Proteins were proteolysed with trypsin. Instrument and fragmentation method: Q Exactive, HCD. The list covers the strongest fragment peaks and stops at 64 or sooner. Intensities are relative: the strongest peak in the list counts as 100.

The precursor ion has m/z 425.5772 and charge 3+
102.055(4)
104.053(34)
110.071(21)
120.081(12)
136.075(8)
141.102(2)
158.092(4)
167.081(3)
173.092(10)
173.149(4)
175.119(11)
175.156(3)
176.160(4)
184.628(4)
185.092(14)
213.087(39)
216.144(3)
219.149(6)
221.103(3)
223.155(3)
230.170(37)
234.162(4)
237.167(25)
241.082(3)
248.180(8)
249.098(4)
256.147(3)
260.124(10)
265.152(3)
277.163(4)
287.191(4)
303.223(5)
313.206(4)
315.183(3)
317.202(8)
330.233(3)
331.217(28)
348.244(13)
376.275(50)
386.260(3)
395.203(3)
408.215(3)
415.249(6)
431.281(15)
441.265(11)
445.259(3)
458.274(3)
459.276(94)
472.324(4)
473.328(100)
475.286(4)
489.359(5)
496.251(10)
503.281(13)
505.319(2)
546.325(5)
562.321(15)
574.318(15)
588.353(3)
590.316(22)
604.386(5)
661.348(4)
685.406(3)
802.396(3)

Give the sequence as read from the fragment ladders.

The neutral mass of the precursor (m/z 425.5772, 3+) is 1273.710 Da.

y ladder (C-terminus first), start = water + proton (19.018):
y1 376.275: +357.257 = K(+229.16)
y2 473.328: +97.053 = P
y3 588.353: +115.025 = D
y4 685.406: +97.053 = P
Step from the last y ion to MH+: 589.31 = a gap, not read here

b ladder, read from the N-terminal end, beginning with a proton (1.007):
b1 331.217: +330.210 = T with the terminal +229.16
b2 459.276: +128.059 = Q
b3 590.316: +131.040 = M
b5 802.396: +212.080 = a gap (could be D + P, in either order)
(MH+ - H2O) less the final b ion: 454.31 = a gap (could be K(+229.16) + P, in either order)

The peptide in the match is (tmt)-TQMPDPK(tmt), at 1273.711 Da by calculation.

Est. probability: 99%
Fragment matches:
| m/z | ion |
|---|---|
| 104.053 | imm M |
| 185.092 | int(PD-CO) |
| 213.087 | int(PD) |
| 230.170 | intact tag |
| 237.167 | y(2)^2+ |
| 303.223 | a(1) |
| 331.217 | b(1) |
| 376.275 | y(1) |
| 431.281 | a(2) |
| 441.265 | b(2)-H2O |
| 459.276 | b(2) |
| 473.328 | y(2) |
| 562.321 | a(3) |
| 588.353 | y(3) |
| 590.316 | b(3) |
| 685.406 | y(4) |
| 802.396 | b(5) |